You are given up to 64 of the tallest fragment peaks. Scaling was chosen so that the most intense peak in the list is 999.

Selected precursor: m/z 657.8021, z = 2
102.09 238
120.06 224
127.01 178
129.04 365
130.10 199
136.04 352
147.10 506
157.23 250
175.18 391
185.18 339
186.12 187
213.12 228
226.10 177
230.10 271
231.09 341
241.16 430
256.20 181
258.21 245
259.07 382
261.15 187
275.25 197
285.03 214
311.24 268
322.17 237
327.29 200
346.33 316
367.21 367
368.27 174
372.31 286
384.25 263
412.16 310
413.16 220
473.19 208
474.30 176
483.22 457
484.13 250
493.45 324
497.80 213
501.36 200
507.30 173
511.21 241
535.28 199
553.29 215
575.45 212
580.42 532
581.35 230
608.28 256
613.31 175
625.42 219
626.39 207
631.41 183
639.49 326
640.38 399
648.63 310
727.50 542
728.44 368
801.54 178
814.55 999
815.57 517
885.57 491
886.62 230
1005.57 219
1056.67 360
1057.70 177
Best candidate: EEGNASFSFAQK
Estimated confidence: 99%
Mods: none; Molecular formula: C57H83N15O21; Theoretical neutral mass: 1313.5888 Da; Error: +0.6 ppm; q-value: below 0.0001; From protein: RNA recognition motif-containing protein (TGME49_211020, A0A125YMJ8); Position in protein: 30-41; Measured neutral mass: 1313.590 Da; Order not fixed by the main ion series: G3-N4
Fragment matches:
* 147.10 = y1
* 275.25 = y2
* 346.33 = y3
* 493.45 = y4
* 580.42 = y5
* 727.50 = y6
* 814.55 = y7
* 885.57 = y8
* 1056.67 = y10
* 259.07 = b2
* 501.36 = b5
* 258.21 = y2-17
* 241.16 = b2-18
* 412.16 = b4-18
* 483.22 = b5-18
* 102.09 = a1
* 231.09 = a2
* 648.63 = parent-18^2+
* 120.06 = imm. F
* 581.35 = y5 iso1
* 815.57 = y7 iso1
* 886.62 = y8 iso1
* 1057.70 = y10 iso1

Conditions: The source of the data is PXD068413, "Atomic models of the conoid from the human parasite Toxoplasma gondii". In terms of species, the sample is from Toxoplasma gondii. Digestion was done with trypsin. The measurements were made on Orbitrap Eclipse. Fragments were measured at unit resolution, so match them within 0.5 m/z.